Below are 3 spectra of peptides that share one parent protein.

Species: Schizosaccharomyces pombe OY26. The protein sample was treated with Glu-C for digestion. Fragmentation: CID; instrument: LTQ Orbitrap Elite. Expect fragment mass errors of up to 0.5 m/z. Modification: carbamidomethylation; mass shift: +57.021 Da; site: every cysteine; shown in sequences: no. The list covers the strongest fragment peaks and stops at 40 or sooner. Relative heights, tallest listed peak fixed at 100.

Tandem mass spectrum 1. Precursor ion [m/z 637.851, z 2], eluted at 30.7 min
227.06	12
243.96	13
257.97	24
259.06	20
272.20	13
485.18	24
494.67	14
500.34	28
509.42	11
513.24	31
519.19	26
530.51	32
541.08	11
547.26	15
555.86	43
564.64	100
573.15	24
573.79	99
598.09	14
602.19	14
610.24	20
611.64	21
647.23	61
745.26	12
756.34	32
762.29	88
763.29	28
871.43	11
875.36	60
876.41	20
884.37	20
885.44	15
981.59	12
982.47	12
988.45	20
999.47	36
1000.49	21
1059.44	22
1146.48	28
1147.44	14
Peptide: KSALIDKKDQE
Posterior probability: 0.99
Peak annotations: y4 519.19 | y5 647.23 | y6 762.29 | y7 875.36 | y8 988.45 | y8(2+) 494.67 | y9 1059.44 | y9(2+) 530.51 | y10 1146.48 | y10(2+) 573.79 | b5 513.24 | b7 756.34 | b8 884.37 | b9 999.47 | b9(2+) 500.34 | y2-H2O 257.97 | y6-NH3 745.26 | b6-H2O 610.24 | b9-NH3 982.47 | y6+i 763.29 | y7+i 876.41 | b9+i 1000.49 | y10+i 1147.44

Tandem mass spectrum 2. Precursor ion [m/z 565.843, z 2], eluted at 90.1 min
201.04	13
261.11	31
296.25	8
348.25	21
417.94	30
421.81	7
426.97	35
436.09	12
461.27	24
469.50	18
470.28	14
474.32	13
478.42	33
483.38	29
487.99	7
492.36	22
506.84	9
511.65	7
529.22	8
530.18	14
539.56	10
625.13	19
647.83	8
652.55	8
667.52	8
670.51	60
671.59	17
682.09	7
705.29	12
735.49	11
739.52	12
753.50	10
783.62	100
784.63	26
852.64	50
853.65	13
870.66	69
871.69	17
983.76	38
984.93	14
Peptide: LSRLTVLSLE
Posterior probability: 0.98
Peak annotations: y2 261.11 | y3 348.25 | y4 461.27 | b2 201.04 | b6 670.51 | b7 783.62 | b8 870.66 | b8(2+) 436.09 | b9 983.76 | b9(2+) 492.36 | b6-H2O 652.55 | b8-H2O 852.64 | b6+i 671.59 | b7+i 784.63 | b8+i 871.69 | b9+i 984.93

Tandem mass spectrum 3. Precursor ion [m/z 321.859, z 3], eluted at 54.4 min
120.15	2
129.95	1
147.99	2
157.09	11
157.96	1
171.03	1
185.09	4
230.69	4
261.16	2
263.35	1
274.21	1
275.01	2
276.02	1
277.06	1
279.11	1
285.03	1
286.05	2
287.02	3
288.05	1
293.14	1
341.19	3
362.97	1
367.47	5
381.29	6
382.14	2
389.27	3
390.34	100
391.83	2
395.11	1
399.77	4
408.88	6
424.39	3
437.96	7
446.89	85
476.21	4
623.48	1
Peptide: ALRFSKLE
Posterior probability: 0.99
Peak annotations: y1 147.99 | y2 261.16 | y3 389.27 | y4 476.21 | y6(2+) 390.34 | y7(2+) 446.89 | b2 185.09 | b3 341.19 | b7(2+) 408.88 | y6-H2O(2+) 381.29 | b7-H2O(2+) 399.77 | a2 157.09 | immonium F 120.15

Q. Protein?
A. Sporulation-specific protein 15 (spo15, Q10411).